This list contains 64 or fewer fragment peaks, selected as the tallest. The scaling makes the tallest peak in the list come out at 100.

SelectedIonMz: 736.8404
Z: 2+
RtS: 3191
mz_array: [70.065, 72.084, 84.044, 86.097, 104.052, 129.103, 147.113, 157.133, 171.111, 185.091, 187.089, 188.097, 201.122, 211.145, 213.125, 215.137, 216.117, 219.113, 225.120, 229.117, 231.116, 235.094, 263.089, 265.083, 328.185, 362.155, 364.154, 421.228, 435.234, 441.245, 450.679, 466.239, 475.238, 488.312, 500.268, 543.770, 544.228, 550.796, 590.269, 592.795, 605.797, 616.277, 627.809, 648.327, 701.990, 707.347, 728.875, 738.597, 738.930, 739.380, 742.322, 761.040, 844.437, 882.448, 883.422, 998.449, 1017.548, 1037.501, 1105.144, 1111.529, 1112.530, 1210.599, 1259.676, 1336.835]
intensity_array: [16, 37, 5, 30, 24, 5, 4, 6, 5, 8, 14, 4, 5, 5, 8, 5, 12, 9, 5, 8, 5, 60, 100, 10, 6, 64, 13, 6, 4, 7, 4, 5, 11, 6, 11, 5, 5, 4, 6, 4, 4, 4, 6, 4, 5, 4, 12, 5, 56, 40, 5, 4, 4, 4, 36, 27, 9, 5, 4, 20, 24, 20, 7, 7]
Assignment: MMVIDPESEFFK
ID confidence: 99%
Modifications: none | Chemical formula: C67H101N13O20S2 | Monoisotopic mass: 1471.6727 Da | Intensity explained: 56% | Backbone bonds with an ion: 6 of 11 | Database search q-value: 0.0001 | Order taken from the database: P6-E9
Peak annotations: [(263.089, "b2"), (362.155, "b3"), (235.094, "a2"), (883.422, "y7"), (86.097, "imm L/I"), (998.449, "y8"), (104.052, "imm M"), (1112.530, "y9 13C"), (1111.529, "y9"), (1210.599, "y10"), (70.065, "imm P"), (475.238, "b4"), (229.117, "ID internal"), (441.245, "y3"), (590.269, "b5"), (328.185, "VID internal"), (84.044, "imm E-H2O"), (129.103, "y1-H2O"), (201.122, "ID-CO internal"), (231.116, "MV internal"), (605.797, "y10^2"), (147.113, "y1")]

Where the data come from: Sample: Methylotuvimicrobium alcaliphilum 20Z. Recorded for this sample: material: cells; medium: Pi medium with methane. The enzyme used for digestion was trypsin. The data come from 6550 iFunnel Q-TOF LC/MS.